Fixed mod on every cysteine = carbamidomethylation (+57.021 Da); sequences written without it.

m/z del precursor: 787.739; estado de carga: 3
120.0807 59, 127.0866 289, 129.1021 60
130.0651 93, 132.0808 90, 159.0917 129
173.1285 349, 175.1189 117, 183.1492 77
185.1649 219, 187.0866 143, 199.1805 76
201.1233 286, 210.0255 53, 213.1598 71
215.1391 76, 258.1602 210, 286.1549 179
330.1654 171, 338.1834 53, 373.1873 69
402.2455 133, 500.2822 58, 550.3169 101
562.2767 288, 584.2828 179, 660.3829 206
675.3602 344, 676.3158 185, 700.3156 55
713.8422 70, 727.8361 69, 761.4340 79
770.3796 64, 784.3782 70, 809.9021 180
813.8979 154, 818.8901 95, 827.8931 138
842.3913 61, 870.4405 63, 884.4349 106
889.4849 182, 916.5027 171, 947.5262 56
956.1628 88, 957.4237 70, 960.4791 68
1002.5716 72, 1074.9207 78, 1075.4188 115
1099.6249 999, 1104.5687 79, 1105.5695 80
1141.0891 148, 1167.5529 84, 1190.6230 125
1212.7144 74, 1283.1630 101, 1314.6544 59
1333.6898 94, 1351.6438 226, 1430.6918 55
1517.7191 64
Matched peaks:
- y1+ +R, 175.1189
- y4+ +GGL, 402.2455
- y5+ +C, 562.2767
- y6+ +L, 675.3602
- y6++, 338.1834
- y8+ +QL, 916.5027
- y10+ +GM, 1104.5687
- b2+ +SL, 201.1233
- b3+ +E, 330.1654
- b13+, 1314.6544
- a2+, 173.1285
- y10+ isotope, 1105.5695
Assignment: SLEIGSNKIEDAGMQLLCGGLR
ID confidence: fairly confident, 90%
Formula: C98H169N29O34S2 | Calculated monoisotopic mass: 2360.1828 Da | Share of listed intensity explained: 25% | Backbone bonds with an ion: 9 of 21 | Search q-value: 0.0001 | Source protein: NACHT, LRR and PYD domains-containing protein 11 (NLRP11, P59045) | Position in protein: 864-885 | Taxon: Homo sapiens | Order not shown by the fragments: S1-L2, I4-A12, Q15-L16, G19-L21
Probable second peptide in the scan: VWSLTGQVAEDRFPESHLPIQTPGAFLR/4 at m/z 788.67, with b2+ 286.1549, b3+ 373.1873, y6+ 660.3829, y7+ 761.4340, y8+ 889.4849, y9+ 1002.5716, y10+ 1099.6249, y11+ 1212.7144

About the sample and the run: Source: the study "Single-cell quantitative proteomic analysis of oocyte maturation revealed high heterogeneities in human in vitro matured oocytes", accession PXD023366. The sample is from Homo sapiens. Single-cell label-free proteomics compared human oocytes at the germinal vesicle (immature) stage with metaphase II oocytes matured in vitro or in vivo, to describe protein changes during maturation and heterogeneity of in vitro matured oocytes. Several oocytes were often taken from the same donor. Experimental condition: material: oocyte (single cell); time: germinal vesicle stage; treatment: none (immature). The protease here was trypsin. Instrument = Q Exactive HF; fragmentation = HCD.